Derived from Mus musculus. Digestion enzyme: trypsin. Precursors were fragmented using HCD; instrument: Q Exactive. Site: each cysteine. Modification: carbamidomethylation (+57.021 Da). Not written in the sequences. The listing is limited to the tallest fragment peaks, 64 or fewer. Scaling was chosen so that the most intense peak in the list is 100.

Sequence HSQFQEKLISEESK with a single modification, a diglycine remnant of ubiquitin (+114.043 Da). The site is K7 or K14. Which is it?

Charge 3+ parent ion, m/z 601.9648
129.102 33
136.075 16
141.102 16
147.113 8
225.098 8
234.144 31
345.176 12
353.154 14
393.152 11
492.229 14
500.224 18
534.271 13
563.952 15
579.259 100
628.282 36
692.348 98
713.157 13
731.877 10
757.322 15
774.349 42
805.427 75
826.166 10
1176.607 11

K7 bears the modification, and the peptide is HSQFQEK(gg)LISEESK. The site that agrees with y5 at 579.259, y6 at 692.348 and y7 at 805.427 is K7 and not K14.

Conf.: 99%
Peaks accounted for: y1 147.113; y2 234.144; y4 492.229; y5 579.259; y6 692.348; y7 805.427; y9 1176.607; b2 225.098; b3 353.154; b4 500.224; b5 628.282; b6 757.322; y1-H2O 129.102; y3-H2O 345.176